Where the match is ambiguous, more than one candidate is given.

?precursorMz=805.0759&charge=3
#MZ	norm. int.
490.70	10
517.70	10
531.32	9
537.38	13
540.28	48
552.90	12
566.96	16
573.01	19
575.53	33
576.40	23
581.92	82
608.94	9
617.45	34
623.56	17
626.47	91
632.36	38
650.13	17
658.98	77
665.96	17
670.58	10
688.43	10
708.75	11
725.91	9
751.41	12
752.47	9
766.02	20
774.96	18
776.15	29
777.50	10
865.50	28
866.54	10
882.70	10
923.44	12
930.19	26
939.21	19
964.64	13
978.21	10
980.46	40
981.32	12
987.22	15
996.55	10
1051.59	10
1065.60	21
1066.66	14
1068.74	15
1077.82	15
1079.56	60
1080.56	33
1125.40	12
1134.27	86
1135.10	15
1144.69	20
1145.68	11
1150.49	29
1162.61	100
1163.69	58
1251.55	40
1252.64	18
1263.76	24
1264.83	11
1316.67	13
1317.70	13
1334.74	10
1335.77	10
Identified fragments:
m/z 1162.61: y10
m/z 626.47: b11++
m/z 1134.27: b20++
m/z 581.92: y10++
m/z 1079.56: b9
m/z 1163.69: y10 isotope
m/z 540.28: b9++
m/z 980.46: b8
m/z 1251.55: b11
m/z 632.36: y11++ or y5-H2O
m/z 617.45: b11-H2O++
m/z 1080.56: b9 isotope
m/z 575.53: b10++
m/z 1150.49: b10
m/z 865.50: y7
m/z 1263.76: y11
m/z 1065.60: y9
m/z 766.02: b14-H2O++
m/z 939.21: b17++
m/z 774.96: b14++
m/z 1252.64: b11 isotope
m/z 665.96: b12-H2O++
m/z 566.96: b10-H2O++
m/z 1077.82: b19++
m/z 1066.66: y9 isotope
m/z 964.64: y8
m/z 1317.70: y12-NH3
m/z 537.38: y4
m/z 981.32: b8 isotope
m/z 923.44: b7
m/z 751.41: y6
m/z 1264.83: y11 isotope
m/z 1334.74: y12
m/z 866.54: y7 isotope
m/z 1335.77: y12 isotope
m/z 882.70: b16++
m/z 490.70: b8++
Proposed peptide: NRQDFDFGVATPTVNTLNYIK (near certain, 99%)
Explained intensity: 72%; Organism: Mesomycoplasma hyopneumoniae; Measured neutral mass: 2412.206 Da; Stretches of unproven order: N1-F7, N18-Y19

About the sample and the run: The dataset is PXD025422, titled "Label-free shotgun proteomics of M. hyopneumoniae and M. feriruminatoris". Species listed for the study: Mesomycoplasma hyopneumoniae 232 and Mycoplasma feriruminatoris. The proteins were cleaved with trypsin. Spectra were recorded on LTQ Orbitrap Velos using CID fragmentation. Fragment masses are of low resolution, good to about 0.5 m/z.